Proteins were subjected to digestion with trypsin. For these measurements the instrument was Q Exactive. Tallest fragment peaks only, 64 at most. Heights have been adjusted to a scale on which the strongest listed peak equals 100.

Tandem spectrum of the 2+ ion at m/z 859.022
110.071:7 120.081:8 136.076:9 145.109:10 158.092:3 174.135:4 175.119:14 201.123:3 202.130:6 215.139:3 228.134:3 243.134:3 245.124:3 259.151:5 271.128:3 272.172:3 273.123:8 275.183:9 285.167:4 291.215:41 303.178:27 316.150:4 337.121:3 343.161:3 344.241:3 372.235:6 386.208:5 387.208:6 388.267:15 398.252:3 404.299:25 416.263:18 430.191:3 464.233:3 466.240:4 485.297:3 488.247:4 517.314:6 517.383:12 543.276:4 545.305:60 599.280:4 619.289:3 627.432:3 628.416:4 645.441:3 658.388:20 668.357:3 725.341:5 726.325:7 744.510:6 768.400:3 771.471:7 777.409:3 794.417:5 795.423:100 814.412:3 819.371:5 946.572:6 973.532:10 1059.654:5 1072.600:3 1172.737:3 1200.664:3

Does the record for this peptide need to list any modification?
Yes, specifically an iTRAQ 4-plex tag on the N-terminus and an iTRAQ 4-plex tag on K13.

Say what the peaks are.
145.109 -> whole tag, 174.135 -> a1, 201.123 -> int. LS, 202.130 -> b1, 215.139 -> int. TI, 228.134 -> int. VQ, 243.134 -> int. IE, 275.183 -> a2, 285.167 -> b2-18, 291.215 -> y1, 303.178 -> b2, 316.150 -> int. LSD, 343.161 -> int. DVQ, 388.267 -> a3, 398.252 -> b3-18, 404.299 -> y2, 416.263 -> b3, 430.191 -> int. SDVQ, 517.314 -> a4, 517.383 -> y3, 545.305 -> b4, 627.432 -> y4-18, 628.416 -> y4-17, 645.441 -> y4, 658.388 -> b5, 744.510 -> y5, 771.471 -> b6, 946.572 -> y7, 973.532 -> b8, 1059.654 -> y8, 1072.600 -> b9, 1172.737 -> y9, 1200.664 -> b10

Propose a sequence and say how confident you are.
[iTRAQ4plex]-GTIEILSDVQLIK[iTRAQ4plex]
ID confidence: 99%

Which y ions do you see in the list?
y1, y2, y3, y4, y5, y7, y8 and y9.

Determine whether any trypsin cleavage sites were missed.
No, none.

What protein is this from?
Large ribosomal subunit protein uL10 (Rplp0, P14869), residues 150 to 162.